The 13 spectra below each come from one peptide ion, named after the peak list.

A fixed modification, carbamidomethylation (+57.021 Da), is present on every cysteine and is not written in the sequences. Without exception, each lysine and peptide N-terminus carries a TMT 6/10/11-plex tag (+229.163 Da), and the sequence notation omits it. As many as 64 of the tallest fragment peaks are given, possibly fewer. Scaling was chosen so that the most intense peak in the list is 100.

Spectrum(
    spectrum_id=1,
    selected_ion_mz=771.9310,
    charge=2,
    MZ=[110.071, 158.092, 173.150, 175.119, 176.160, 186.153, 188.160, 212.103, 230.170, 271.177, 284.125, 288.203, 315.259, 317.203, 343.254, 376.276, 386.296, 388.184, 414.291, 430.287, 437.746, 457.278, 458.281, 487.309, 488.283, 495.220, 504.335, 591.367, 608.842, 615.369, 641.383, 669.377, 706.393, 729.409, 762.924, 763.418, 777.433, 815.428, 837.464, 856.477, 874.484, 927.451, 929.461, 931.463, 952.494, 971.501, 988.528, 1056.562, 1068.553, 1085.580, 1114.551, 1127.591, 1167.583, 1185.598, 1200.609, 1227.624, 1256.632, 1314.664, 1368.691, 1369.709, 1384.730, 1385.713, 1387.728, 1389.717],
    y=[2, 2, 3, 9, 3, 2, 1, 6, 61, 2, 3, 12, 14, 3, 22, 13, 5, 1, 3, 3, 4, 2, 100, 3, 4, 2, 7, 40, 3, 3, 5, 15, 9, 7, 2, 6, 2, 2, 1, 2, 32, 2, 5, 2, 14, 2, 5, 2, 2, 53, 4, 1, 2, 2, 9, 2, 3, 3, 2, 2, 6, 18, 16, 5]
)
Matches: {"IDPNPADSQK": "99%"}
Molecular formula: C61[13C]8H113N15[15N]2O22
Share of listed intensity explained: 75%
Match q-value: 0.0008
Protein match: TIP41-like protein (TIPRL, O75663)
Fragment assignments: y1 at 376.28, y2 at 504.34, y3 at 591.37, y4 at 706.39, y5 at 777.43, y6 at 874.48, y6^2 at 437.75, y7 at 988.53, y8 at 1085.58, y9 at 1200.61, b1 at 343.25, b2 at 458.28, b4 at 669.38, b6 at 837.46, b7 at 952.49, b9 at 1167.58, y2-NH3 at 487.31, y6-H2O at 856.48, y7-NH3 at 971.50, y8-NH3 at 1068.55, a1 at 315.26, a2 at 430.29, a4 at 641.38, parent-H2O^2 at 762.92, parent-NH3^2 at 763.42, int PN at 212.10, int PAD at 284.13, int PNPAD at 495.22, intact tag at 230.17

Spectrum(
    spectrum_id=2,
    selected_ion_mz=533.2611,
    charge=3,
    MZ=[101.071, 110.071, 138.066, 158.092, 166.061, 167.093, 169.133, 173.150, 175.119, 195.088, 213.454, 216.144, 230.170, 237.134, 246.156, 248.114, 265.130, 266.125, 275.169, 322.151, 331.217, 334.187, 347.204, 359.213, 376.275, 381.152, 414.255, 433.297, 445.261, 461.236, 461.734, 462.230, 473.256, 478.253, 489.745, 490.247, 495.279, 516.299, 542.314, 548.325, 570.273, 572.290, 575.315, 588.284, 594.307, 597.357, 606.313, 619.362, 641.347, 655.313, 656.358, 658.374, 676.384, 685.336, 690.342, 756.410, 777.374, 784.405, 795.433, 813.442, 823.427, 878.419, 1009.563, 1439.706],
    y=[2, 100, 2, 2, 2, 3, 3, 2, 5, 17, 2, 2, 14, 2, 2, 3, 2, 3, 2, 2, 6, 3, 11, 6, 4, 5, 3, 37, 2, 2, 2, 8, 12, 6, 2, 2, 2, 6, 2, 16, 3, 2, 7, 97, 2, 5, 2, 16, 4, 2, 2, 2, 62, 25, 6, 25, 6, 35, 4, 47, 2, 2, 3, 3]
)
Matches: {"TM(+15.99)QNTSDLDTAR": "90%"}
Molecular formula: C60[13C]4H109N18[15N]O26S
Share of listed intensity explained: 13%
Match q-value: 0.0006
Protein match: Junction plakoglobin (JUP, P14923)
Fragment assignments: y1 at 175.12, y2 at 246.16, y3 at 347.20, y4 at 462.23, y5 at 575.32, y6 at 690.34, y7 at 777.37, y8 at 878.42, b1 at 331.22, b2 at 478.25, b3 at 606.31, y1-NH3 at 158.09, b2-CH4SO at 414.26, b3-CH4SO at 542.31, b4-CH4SO at 656.36, immonium Q at 101.07, intact tag at 230.17

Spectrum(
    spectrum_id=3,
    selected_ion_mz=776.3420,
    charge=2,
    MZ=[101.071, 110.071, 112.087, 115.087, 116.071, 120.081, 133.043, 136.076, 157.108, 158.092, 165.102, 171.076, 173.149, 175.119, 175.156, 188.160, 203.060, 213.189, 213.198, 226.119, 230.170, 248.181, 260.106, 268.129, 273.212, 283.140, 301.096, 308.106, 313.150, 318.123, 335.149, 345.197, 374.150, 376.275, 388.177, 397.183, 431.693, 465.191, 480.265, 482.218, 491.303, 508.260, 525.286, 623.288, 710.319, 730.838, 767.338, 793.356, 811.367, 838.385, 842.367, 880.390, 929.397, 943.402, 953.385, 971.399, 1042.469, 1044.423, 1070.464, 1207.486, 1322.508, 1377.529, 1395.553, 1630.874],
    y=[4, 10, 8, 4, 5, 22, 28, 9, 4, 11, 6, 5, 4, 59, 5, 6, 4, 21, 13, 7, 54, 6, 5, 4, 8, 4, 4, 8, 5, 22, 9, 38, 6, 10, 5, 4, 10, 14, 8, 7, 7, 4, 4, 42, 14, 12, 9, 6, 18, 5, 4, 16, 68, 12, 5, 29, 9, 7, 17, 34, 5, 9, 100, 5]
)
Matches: {"DYDSTCVFCR": "99%"}
Molecular formula: C62[13C]4H99N16[15N]O22S2
Share of listed intensity explained: 65%
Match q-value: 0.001
Protein match: Adenosine 5'-monophosphoramidase HINT3 (HINT3, Q9NQE9)
Fragment assignments: y1 at 175.12, y2 at 335.15, y3 at 482.22, y6 at 842.37, y7 at 929.40, y8 at 1044.42, y9 at 1207.49, b1 at 345.20, b2 at 508.26, b3 at 623.29, b4 at 710.32, b5 at 811.37, b6 at 971.40, b7 at 1070.46, y1-H2O at 157.11, y1-NH3 at 158.09, y2-NH3 at 318.12, y3-NH3 at 465.19, b5-H2O at 793.36, b6-H2O at 953.39, a2 at 480.27, a6 at 943.40, a7 at 1042.47, parent-H2O^2 at 767.34, int CV at 260.11, int FC at 308.11, immonium R-NH3 at 112.09, immonium F at 120.08, immonium C(cam) at 133.04, immonium Y at 136.08, intact tag at 230.17

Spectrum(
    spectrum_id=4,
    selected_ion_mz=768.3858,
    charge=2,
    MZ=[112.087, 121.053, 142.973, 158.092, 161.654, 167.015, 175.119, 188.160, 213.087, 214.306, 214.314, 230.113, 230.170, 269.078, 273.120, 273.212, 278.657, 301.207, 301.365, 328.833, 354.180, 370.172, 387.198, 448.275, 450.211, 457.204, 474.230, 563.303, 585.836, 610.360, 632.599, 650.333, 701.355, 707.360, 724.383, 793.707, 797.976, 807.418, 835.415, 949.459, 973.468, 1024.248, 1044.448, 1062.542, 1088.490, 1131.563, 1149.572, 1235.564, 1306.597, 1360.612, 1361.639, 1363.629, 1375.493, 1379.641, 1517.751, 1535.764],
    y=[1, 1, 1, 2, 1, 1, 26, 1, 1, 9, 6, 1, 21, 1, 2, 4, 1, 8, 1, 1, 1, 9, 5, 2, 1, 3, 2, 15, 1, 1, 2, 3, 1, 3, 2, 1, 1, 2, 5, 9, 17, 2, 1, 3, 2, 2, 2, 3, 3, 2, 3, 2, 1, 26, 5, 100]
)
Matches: {"AFDSGQNLSPDR": "99%"}
Molecular formula: C62[13C]4H103N18[15N]O23
Share of listed intensity explained: 76%
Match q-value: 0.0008
Protein match: Eukaryotic elongation factor 2 kinase (EEF2K, O00418)
Fragment assignments: y1 at 175.12, y3 at 387.20, y4 at 474.23, y6 at 701.36, y9 at 973.47, y10 at 1088.49, y11 at 1235.56, b1 at 301.21, b2 at 448.28, b3 at 563.30, b4 at 650.33, b5 at 707.36, b6 at 835.42, b7 at 949.46, b8 at 1062.54, b9 at 1149.57, y1-NH3 at 158.09, y2-NH3 at 273.12, y3-NH3 at 370.17, y4-NH3 at 457.20, b9-H2O at 1131.56, a1 at 273.21, a6 at 807.42, parent at 1535.76, immonium R-NH3 at 112.09, intact tag at 230.17

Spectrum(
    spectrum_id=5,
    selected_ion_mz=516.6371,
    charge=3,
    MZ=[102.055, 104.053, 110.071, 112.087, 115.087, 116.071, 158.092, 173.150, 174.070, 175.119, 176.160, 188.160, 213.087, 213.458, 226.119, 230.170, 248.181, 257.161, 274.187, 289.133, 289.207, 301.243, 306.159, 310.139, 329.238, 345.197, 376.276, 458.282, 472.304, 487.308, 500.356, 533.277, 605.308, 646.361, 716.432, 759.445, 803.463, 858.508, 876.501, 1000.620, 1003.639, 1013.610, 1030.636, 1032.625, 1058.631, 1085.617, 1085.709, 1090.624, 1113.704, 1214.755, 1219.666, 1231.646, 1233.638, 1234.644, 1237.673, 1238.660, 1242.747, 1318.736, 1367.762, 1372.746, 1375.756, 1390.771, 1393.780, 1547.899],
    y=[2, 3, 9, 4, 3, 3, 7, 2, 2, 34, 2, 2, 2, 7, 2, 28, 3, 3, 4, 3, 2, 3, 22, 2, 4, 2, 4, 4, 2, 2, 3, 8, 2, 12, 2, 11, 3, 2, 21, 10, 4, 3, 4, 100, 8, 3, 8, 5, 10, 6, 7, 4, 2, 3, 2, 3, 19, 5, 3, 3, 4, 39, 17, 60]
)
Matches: {"VEAGKGLEMR": "99%"}
Molecular formula: C61[13C]8H120N16[15N]2O19S
Share of listed intensity explained: 43%
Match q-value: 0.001
Protein match: Active breakpoint cluster region-related protein (ABR, Q12979)
Fragment assignments: y1 at 175.12, y2 at 306.16, y5 at 605.31, y8 at 1090.62, y9 at 1219.67, b1 at 329.24, b2 at 458.28, b5^2 at 472.30, b6 at 1000.62, b7 at 1113.70, b8 at 1242.75, y1-NH3 at 158.09, y2-NH3 at 289.13, a1 at 301.24, a7 at 1085.71, a8 at 1214.76, parent at 1547.90, immonium E at 102.06, immonium M at 104.05, immonium R-NH3 at 112.09, intact tag at 230.17

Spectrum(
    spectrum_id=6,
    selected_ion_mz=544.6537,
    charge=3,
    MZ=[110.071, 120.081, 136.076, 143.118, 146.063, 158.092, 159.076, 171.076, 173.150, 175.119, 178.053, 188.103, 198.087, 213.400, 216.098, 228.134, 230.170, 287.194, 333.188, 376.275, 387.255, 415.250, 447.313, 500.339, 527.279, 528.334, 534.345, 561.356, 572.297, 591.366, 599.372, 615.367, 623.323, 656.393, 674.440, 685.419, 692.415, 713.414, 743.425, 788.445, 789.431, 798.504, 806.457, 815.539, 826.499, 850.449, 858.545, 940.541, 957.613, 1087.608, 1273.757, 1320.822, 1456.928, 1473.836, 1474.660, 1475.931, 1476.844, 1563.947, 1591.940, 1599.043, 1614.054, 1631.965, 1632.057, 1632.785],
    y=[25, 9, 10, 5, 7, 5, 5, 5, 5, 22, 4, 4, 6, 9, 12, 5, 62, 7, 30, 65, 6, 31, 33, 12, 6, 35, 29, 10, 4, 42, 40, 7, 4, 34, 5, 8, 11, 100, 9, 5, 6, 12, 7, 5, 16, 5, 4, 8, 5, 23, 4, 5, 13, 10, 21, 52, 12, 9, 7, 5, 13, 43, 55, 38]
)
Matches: {"GQIAGGINTGSAK": "99%"}
Molecular formula: C64[13C]8H124N18[15N]2O22
Share of listed intensity explained: 54%
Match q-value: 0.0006
Protein match: Fibronectin type-III domain-containing protein 3A (FNDC3A, Q9Y2H6)
Fragment assignments: y1 at 376.28, y2 at 447.31, y3 at 534.35, y4 at 591.37, y5 at 692.42, y6 at 806.46, b1 at 287.19, b2 at 415.25, b3 at 528.33, b4 at 599.37, b5 at 656.39, b6 at 713.41, b7 at 826.50, b8 at 940.54, y6-H2O at 788.45, y6-NH3 at 789.43, a2 at 387.26, a3 at 500.34, a6 at 685.42, a7 at 798.50, int TG at 159.08, int NT-CO at 188.10, int NT-H2O at 198.09, int NT at 216.10, int IN at 228.13, intact tag at 230.17

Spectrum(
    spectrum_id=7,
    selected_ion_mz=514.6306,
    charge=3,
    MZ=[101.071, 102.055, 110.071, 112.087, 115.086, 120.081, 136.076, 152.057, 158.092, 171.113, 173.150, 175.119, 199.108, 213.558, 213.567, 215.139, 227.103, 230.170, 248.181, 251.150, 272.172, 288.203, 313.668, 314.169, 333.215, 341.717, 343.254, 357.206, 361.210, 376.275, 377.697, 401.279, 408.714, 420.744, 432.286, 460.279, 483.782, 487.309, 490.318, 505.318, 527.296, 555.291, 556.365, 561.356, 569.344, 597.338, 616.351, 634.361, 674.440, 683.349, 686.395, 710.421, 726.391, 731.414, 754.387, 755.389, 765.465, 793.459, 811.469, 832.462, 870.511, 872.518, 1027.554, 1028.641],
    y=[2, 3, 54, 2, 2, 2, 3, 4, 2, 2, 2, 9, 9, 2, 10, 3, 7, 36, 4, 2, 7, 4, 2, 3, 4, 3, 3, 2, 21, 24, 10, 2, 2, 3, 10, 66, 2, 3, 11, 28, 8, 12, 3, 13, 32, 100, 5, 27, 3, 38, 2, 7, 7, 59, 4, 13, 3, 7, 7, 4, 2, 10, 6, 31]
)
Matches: {"MVHLTPEEK": "99%"}
Molecular formula: C63[13C]8H118N14[15N]2O19S
Share of listed intensity explained: 67%
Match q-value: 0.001
Fragment assignments: y1 at 376.28, y2 at 505.32, y3 at 634.36, y4 at 731.41, y5 at 832.46, b1 at 361.21, b2 at 460.28, b3 at 597.34, b4 at 710.42, b5 at 811.47, y2-H2O at 487.31, y3-H2O at 616.35, y4-H2O^2 at 357.21, b5-H2O at 793.46, a1 at 333.22, a2 at 432.29, a3 at 569.34, int TP-CO at 171.11, int TP at 199.11, int LT at 215.14, int PE at 227.10, int HL at 251.15, immonium E at 102.06, immonium H at 110.07, intact tag at 230.17

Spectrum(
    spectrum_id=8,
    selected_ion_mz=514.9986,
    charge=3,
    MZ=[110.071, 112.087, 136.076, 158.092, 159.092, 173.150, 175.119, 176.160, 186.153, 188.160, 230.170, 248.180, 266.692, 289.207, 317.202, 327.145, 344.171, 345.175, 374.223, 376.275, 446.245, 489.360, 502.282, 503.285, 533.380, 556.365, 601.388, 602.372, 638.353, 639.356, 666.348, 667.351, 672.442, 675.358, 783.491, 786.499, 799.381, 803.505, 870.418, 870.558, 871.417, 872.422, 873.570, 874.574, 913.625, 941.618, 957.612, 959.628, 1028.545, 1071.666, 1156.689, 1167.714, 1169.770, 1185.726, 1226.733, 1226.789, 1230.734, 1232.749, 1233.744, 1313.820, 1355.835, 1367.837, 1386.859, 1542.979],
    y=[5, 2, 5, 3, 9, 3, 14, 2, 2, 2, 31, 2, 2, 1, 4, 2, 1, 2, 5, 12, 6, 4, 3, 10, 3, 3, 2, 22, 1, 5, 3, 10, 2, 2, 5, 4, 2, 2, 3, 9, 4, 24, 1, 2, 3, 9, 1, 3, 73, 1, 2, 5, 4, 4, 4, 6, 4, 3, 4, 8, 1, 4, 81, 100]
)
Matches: {"SGPIKPEK": "90%"}
Molecular formula: C62[13C]12H126N13[15N]3O18
Share of listed intensity explained: 37%
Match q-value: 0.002
Protein match: Tudor domain-containing protein 3 (TDRD3, Q9H7E2)
Fragment assignments: y1 at 376.28, y3 at 602.37, y4 at 959.63, y6 at 1169.77, y7 at 1226.79, b1 at 317.20, b2 at 374.22, b5 at 941.62, b7 at 1167.71, a1 at 289.21, a5 at 913.63, parent at 1542.98, intact tag at 230.17

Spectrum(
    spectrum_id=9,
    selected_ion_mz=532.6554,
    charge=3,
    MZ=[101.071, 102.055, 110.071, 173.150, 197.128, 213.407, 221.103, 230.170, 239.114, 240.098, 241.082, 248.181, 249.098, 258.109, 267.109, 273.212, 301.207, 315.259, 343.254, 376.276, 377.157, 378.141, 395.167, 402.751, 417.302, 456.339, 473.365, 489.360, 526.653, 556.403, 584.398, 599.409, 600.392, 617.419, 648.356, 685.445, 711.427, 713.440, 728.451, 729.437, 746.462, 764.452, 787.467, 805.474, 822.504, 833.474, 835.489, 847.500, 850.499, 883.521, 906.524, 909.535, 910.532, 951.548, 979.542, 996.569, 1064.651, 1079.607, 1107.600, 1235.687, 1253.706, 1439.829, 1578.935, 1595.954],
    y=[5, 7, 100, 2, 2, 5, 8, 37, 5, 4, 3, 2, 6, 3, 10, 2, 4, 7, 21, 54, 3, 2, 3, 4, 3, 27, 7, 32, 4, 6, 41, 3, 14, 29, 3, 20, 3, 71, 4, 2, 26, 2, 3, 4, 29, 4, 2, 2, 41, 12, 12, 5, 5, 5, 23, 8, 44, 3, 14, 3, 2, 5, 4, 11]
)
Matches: {"ILQEHEQIK": "99%"}
Molecular formula: C66[13C]8H124N16[15N]2O20
Share of listed intensity explained: 82%
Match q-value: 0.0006
Protein match: Eukaryotic translation initiation factor 3 subunit A (EIF3A, Q14152)
Fragment assignments: y1 at 376.28, y2 at 489.36, y3 at 617.42, y4 at 746.46, y5 at 883.52, y8 at 1253.71, b1 at 343.25, b2 at 456.34, b3 at 584.40, b4 at 713.44, b5 at 850.50, b6 at 979.54, b7 at 1107.60, y3-H2O at 599.41, y3-NH3 at 600.39, y4-H2O at 728.45, y4-NH3 at 729.44, y8-H2O at 1235.69, b5-NH3 at 833.47, a1 at 315.26, a3 at 556.40, a4 at 685.45, a5 at 822.50, a6 at 951.55, a7 at 1079.61, parent-H2O^3 at 526.65, parent at 1595.95, int EH-CO at 239.11, int QE-H2O at 240.10, int EH-H2O at 249.10, int QE at 258.11, int EH at 267.11, int QEH-H2O at 377.16, int QEH at 395.17, immonium Q at 101.07, immonium E at 102.06, immonium H at 110.07, intact tag at 230.17

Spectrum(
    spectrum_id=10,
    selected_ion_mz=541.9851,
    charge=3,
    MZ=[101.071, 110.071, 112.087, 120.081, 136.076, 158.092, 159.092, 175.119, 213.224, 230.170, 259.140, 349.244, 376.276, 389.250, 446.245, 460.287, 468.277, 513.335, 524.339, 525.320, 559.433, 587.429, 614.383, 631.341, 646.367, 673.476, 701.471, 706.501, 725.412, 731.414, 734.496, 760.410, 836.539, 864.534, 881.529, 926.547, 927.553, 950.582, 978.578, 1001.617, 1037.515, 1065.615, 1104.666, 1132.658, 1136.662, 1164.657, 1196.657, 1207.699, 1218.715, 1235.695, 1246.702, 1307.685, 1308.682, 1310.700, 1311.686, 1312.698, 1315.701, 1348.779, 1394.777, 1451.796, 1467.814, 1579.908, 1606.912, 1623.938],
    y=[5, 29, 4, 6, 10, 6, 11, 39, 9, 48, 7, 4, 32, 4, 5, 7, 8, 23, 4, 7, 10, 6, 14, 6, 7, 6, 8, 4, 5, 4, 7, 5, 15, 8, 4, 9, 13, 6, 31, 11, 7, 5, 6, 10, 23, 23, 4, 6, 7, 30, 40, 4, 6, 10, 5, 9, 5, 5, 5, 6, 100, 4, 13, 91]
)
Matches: {"KNYNWAITR": "99%"}
Molecular formula: C69[13C]8H120N18[15N]2O18
Share of listed intensity explained: 49%
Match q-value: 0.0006
Protein match: Small ribosomal subunit protein mS26 (MRPS26, Q9BYN8)
Fragment assignments: y1 at 175.12, y3 at 389.25, y4 at 460.29, y5 at 646.37, y6 at 760.41, y8 at 1037.52, b1 at 587.43, b2 at 701.47, b3 at 864.53, b4 at 978.58, b5 at 1164.66, b6 at 1235.70, b7 at 1348.78, b8^2 at 725.41, y1-NH3 at 158.09, y2-NH3 at 259.14, a1 at 559.43, a2 at 673.48, a3 at 836.54, a4 at 950.58, a5 at 1136.66, a6 at 1207.70, parent at 1623.94, immonium R-NH3 at 112.09, immonium Y at 136.08, immonium W at 159.09, intact tag at 230.17

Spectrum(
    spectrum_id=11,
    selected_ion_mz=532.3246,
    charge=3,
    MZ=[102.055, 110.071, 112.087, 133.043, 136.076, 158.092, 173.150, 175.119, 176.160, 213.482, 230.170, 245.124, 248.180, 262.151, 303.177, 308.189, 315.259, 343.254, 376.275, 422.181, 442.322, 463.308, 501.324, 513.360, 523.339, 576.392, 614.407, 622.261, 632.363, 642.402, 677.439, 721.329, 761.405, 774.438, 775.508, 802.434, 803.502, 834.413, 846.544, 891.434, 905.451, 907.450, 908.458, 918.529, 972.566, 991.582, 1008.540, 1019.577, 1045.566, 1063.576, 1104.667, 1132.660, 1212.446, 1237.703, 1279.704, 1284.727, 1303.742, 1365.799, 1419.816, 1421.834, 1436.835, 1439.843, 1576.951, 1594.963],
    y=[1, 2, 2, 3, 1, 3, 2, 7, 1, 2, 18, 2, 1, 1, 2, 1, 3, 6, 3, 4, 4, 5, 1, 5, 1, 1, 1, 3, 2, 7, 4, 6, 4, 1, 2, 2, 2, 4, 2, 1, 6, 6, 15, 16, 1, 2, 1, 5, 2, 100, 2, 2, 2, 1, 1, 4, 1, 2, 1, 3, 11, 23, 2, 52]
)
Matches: {"KSEDTISK": "90%"}
Molecular formula: C61[13C]12H126N13[15N]3O22
Share of listed intensity explained: 30%
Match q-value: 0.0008
Protein match: Gamma-interferon-inducible protein 16 (IFI16, Q16666)
Fragment assignments: y1 at 376.28, y2 at 463.31, y3 at 576.39, y4 at 677.44, y7 at 1008.54, b3 at 803.50, b4 at 918.53, b5 at 1019.58, b6 at 1132.66, a3 at 775.51, a5 at 991.58, a6 at 1104.67, parent at 1594.96, immonium E at 102.06, intact tag at 230.17

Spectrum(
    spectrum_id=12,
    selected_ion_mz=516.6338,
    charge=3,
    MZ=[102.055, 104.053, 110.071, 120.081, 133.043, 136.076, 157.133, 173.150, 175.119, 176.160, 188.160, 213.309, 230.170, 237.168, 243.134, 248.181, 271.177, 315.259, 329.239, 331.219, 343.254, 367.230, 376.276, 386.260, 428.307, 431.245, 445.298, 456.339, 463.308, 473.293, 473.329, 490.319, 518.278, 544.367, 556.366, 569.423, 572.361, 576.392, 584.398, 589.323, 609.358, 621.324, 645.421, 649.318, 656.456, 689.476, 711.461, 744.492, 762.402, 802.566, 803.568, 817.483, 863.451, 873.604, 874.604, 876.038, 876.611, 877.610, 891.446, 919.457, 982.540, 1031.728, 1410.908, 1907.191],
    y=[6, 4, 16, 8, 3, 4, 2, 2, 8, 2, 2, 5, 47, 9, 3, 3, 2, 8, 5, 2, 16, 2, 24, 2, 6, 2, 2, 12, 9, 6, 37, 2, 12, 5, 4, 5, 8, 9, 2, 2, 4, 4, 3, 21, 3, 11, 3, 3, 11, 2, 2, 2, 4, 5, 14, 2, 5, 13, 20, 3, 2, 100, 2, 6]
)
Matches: {"SNSMLELAPK": "99%"}
Molecular formula: C62[13C]8H120N14[15N]2O20S
Share of listed intensity explained: 37%
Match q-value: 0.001
Protein match: Cingulin (CGN, Q9P2M7)
Fragment assignments: y1 at 376.28, y2 at 473.33, y2^2 at 237.17, y3 at 544.37, b2 at 431.25, b3 at 518.28, b4 at 649.32, b5 at 762.40, b6 at 891.45, a4 at 621.32, a6 at 863.45, immonium E at 102.06, immonium M at 104.05, intact tag at 230.17

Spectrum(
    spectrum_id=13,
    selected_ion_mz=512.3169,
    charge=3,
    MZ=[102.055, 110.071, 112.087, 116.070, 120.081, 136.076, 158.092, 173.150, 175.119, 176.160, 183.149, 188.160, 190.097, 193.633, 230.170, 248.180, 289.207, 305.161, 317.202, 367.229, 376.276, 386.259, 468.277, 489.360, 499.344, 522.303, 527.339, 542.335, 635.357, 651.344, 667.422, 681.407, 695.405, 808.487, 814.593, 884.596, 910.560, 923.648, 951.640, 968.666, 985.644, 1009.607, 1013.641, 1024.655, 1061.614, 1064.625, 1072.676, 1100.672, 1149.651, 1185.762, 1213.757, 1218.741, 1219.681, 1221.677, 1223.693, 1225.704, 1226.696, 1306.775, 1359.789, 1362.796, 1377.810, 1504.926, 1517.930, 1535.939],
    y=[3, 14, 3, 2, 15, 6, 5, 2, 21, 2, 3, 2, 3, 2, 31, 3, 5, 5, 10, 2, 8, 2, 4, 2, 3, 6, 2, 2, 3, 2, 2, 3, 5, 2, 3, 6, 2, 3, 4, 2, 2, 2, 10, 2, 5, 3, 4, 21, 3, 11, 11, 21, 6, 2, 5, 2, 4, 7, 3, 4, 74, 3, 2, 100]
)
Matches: {"SPIKESLFR": "99%"}
Molecular formula: C65[13C]8H121N15[15N]2O18
Share of listed intensity explained: 39%
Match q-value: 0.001
Protein match: Golgin subfamily A member 4 (GOLGA4, Q13439)
Fragment assignments: y1 at 175.12, y4 at 522.30, y5 at 651.34, y8 at 1218.74, b1 at 317.20, b3 at 527.34, b4 at 884.60, b5 at 1013.64, b6 at 1100.67, b7 at 1213.76, y1-NH3 at 158.09, y2-NH3 at 305.16, a1 at 289.21, a2 at 386.26, a3 at 499.34, a5 at 985.64, a6 at 1072.68, a7 at 1185.76, immonium E at 102.06, immonium R-NH3 at 112.09, immonium F at 120.08, intact tag at 230.17

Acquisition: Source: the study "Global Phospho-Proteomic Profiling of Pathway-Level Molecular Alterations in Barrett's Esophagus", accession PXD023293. The analysed material came from Homo sapiens. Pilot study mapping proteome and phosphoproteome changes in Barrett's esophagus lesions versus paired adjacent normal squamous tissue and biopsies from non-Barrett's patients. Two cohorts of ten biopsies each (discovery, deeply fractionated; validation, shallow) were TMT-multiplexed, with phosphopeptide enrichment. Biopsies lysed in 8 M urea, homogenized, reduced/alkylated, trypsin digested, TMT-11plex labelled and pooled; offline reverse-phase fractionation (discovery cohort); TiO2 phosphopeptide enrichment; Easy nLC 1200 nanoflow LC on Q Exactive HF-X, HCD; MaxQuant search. The digest was prepared with trypsin. These spectra were measured on Q Exactive HF-X. These are deconvoluted peaks, so an ion of higher charge, the precursor included, can appear at its 1+ m/z.